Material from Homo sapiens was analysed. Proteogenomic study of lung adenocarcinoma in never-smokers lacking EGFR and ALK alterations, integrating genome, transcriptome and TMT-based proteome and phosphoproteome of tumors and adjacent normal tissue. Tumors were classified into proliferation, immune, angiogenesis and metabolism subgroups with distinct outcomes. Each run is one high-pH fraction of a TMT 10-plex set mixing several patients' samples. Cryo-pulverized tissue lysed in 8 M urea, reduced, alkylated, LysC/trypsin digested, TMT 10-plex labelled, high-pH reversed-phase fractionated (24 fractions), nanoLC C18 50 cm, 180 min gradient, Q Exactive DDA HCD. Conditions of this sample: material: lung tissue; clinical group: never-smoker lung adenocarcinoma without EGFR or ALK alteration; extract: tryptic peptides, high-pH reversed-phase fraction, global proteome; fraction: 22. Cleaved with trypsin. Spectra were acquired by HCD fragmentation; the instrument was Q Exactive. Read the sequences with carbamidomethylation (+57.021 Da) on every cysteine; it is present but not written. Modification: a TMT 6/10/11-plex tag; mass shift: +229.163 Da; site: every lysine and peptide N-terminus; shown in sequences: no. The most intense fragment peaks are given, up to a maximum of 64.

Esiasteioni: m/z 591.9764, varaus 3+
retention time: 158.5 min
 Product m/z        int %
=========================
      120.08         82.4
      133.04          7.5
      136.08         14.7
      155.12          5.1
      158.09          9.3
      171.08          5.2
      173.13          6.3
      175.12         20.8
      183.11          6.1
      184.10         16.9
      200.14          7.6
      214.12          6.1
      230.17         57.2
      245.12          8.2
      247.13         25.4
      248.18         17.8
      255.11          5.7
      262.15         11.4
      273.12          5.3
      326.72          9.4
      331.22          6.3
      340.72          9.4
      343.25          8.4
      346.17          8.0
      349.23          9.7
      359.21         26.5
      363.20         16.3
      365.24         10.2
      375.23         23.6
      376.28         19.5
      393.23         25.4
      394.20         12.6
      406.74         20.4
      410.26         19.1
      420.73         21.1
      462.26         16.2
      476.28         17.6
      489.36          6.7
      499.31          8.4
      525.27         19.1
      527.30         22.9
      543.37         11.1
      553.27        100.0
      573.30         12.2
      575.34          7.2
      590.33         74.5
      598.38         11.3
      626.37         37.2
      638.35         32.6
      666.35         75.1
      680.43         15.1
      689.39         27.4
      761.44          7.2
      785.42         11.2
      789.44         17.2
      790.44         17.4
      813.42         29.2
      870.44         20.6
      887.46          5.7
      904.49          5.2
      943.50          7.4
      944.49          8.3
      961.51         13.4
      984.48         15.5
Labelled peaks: y1 175.12; y2 262.15; y3 363.20; y4 476.28; y5 590.33; y6 689.39; y7 790.44; y8 904.49; y9 961.51; b1 393.23; b2 553.27; b3 666.35; b4 813.42; b5 870.44; b6 984.48; y1-NH3 158.09; y2-NH3 245.12; y3-NH3 346.17; y5-NH3 573.30; y8-NH3 887.46; y9-H2O 943.50; y9-NH3 944.49; a1 365.24; a2 525.27; a3 638.35; a4 785.42; int(VN) 214.12; int(GNT-H2O) 255.11; int(GNT) 273.12; F immonium 120.08; C(cam) immonium 133.04; Y immonium 136.08; intact tag 230.17
Suggested sequence: YCLFGNTVNLTSR
Posterior probability: 0.99
PTMs: only the fixed ones; Elemental formula: C75[13C]4H125N20[15N]O23S; Calculated monoisotopic mass: 1772.9082 Da; Matched intensity: 64%; Bonds covered: 12 of 12; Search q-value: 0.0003; From protein: Guanylate cyclase soluble subunit beta-1 (GUCY1B1, Q02153); Protein's organism: Homo sapiens; Stretches of unproven order: none